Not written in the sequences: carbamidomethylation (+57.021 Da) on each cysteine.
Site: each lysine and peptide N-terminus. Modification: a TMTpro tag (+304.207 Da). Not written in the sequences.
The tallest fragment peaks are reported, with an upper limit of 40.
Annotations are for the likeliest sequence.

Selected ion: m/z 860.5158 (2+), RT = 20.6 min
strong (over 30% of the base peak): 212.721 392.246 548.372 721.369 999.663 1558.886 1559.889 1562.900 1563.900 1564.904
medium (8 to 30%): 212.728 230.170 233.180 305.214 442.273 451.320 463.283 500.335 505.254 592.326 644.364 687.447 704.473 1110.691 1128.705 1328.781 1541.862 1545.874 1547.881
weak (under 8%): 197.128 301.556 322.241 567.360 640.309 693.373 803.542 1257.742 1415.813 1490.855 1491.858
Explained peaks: 451.320 = y1 +K; 548.372 = y2 +P; 704.473 = y3 +R; 803.542 = y4 +V; 999.663 = y6 +PV; 500.335 = y6²⁺; 1128.705 = y7 +E; 1257.742 = y8 +E; 1328.781 = y9 +A; 392.246 = b1 +S; 463.283 = b2 +A; 592.326 = b3 +E; 721.369 = b4 +E; 687.447 = y3-NH3; 1110.691 = y7-H2O; 693.373 = a4; 305.214 = cleaved tag
Peptide: SAEEPVVRPK
Match probability: 99%
Could also be: n/a
Mods: only the fixed ones | Theoretical neutral mass: 1719.0176 Da | Precursor mass error: -0.3 ppm | Intensity explained: 42% | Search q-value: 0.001

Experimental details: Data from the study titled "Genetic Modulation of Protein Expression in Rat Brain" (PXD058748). organism=Rattus norvegicus. The sample: material: whole brain. For digestion, trypsin was used. MS instrument: Orbitrap Fusion | fragmentation: HCD.